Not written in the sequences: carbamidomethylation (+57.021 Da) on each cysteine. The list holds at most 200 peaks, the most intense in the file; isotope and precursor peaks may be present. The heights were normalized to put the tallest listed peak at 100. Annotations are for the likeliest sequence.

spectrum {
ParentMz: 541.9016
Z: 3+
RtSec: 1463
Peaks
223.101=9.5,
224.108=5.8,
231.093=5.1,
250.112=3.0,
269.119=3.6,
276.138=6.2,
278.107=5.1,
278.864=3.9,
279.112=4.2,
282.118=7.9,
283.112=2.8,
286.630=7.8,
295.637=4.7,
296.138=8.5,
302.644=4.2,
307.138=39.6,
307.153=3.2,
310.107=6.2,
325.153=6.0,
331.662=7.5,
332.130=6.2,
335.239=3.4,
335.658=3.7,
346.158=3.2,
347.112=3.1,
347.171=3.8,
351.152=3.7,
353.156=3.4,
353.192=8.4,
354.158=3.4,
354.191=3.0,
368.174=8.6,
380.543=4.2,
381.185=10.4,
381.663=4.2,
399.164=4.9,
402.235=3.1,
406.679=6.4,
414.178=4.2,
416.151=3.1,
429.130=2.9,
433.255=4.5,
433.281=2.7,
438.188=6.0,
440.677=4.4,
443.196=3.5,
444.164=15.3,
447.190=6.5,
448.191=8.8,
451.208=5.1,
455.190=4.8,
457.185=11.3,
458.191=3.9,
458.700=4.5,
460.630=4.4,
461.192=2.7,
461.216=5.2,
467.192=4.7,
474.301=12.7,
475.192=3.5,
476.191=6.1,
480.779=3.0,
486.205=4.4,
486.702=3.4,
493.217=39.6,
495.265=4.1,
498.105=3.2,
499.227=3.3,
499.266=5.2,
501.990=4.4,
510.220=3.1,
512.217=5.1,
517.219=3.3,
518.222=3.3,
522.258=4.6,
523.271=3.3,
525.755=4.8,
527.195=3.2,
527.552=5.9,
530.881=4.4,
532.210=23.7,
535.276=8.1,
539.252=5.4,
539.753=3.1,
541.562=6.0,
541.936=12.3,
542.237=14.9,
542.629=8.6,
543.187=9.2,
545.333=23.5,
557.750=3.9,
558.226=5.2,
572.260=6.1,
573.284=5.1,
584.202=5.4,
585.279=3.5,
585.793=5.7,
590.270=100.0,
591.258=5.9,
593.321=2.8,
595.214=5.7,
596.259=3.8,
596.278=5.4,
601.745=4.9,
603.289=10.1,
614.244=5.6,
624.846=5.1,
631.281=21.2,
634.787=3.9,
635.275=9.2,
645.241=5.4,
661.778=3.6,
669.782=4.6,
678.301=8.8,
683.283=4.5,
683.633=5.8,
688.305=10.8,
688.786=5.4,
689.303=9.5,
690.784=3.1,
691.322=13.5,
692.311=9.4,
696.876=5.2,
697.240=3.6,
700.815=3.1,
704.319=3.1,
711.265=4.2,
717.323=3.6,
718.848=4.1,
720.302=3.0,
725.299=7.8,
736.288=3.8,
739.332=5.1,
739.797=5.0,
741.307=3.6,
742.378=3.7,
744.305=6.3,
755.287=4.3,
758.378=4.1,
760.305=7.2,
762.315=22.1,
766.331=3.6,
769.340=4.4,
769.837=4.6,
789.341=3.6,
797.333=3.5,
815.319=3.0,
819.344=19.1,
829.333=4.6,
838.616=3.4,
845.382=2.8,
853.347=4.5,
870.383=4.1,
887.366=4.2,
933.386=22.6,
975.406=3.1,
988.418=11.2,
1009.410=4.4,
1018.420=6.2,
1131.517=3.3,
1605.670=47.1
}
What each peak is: 282.118 -> internal SHG, 295.637 -> y4 2+, 307.138 -> y2, 346.158 -> y5 2+, 381.185 -> internal SHGV, 381.663 -> b7 2+, 444.164 -> internal PWC, 457.185 -> b4-H2O, 458.191 -> b4-H2O 13C, 467.192 -> b9 2+, 475.192 -> b4, 476.191 -> y3-NH3, 493.217 -> y3, 499.227 -> internal NTPW, 532.210 -> b5, 572.260 -> y4-H2O, 590.270 -> y4, 631.281 -> b6, 634.787 -> y11-H2O 2+, 635.275 -> y11-NH3 2+, 678.301 -> y12-H2O 2+, 691.322 -> y5, 744.305 -> b7-H2O, 760.305 -> y13-NH3 2+, 762.315 -> b7, 819.344 -> b8, 933.386 -> b9, 975.406 -> y8-H2O, 1131.517 -> y10-H2O
ID: SYSHGVMGNTPWCK
How sure: 99%
Modified residues: only the fixed ones
Chemical formula: C70H102N20O21S2
Calculated monoisotopic mass: 1622.6970 Da
Precursor mass error: -8.6 ppm
Explained intensity: 37%
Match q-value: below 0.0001
Order not fixed by the main ion series: S1-H4, C13-K14

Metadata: Proteolysis: trypsin.